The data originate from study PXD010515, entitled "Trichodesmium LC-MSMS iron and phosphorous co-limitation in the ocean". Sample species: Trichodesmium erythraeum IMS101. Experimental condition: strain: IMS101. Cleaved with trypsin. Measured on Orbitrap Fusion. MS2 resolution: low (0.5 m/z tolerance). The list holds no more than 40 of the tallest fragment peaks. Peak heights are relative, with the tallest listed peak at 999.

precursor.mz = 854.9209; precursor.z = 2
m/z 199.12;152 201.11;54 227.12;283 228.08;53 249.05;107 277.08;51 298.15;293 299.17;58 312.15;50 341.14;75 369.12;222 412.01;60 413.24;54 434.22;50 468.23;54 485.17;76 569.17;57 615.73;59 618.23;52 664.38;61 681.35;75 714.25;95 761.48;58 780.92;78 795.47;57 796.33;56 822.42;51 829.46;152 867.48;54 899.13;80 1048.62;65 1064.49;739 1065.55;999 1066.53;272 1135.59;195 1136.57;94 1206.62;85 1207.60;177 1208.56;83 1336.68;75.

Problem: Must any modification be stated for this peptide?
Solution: Negative.

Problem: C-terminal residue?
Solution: R = arginine.

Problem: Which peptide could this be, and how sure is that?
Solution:
1) EFPEAAPTANPVFYR (confidence 99%)

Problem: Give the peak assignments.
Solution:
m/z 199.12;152[unassigned] 201.11;54[unassigned] 227.12;283[unassigned] 228.08;53[unassigned] 249.05;107[a2] 277.08;51[b2] 298.15;293[unassigned] 299.17;58[unassigned] 312.15;50[unassigned] 341.14;75[unassigned] 369.12;222[unassigned] 412.01;60[unassigned] 413.24;54[unassigned] 434.22;50[y7++] 468.23;54[y3-NH3] 485.17;76[unassigned] 569.17;57[unassigned] 615.73;59[unassigned] 618.23;52[unassigned] 664.38;61[y5-NH3] 681.35;75[y5] 714.25;95[a7] 761.48;58[unassigned] 780.92;78[unassigned] 795.47;57[y6] 796.33;56[unassigned] 822.42;51[unassigned] 829.46;152[unassigned] 867.48;54[unassigned] 899.13;80[unassigned] 1048.62;65[unassigned] 1064.49;739[y9] 1065.55;999[unassigned] 1066.53;272[unassigned] 1135.59;195[y10] 1136.57;94[y10 isotope] 1206.62;85[y11] 1207.60;177[b12-NH3] 1208.56;83[b12-NH3 isotope] 1336.68;75[unassigned].

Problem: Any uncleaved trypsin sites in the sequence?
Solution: None.

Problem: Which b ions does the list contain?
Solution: b2.

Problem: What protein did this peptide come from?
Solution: Protein splicing site (Tery_0433, Q119D2), residues 12 to 26.